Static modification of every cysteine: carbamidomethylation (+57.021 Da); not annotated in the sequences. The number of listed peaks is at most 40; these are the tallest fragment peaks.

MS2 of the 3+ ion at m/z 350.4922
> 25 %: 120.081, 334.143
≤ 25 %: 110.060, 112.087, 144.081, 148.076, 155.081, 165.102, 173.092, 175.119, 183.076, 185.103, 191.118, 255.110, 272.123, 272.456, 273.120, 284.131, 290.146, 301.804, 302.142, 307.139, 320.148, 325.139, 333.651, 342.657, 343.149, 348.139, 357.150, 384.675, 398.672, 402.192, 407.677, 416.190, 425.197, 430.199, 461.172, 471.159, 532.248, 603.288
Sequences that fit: no confident match
Measured neutral mass: 1048.455 Da

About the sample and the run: The sample is from Homo sapiens. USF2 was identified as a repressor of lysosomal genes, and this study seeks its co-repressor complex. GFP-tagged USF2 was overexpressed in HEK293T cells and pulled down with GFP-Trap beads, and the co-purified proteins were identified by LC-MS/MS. Experimental condition: strain: HEK293T; material: cells; genotype: overexpression of GFP-USF2; treatment: GFP-Trap pull-down (bait GFP-USF2); extract: GFP-Trap eluate. The proteins underwent trypsin digestion. MS2 spectra: HCD, acquired on Orbitrap Exploris 240.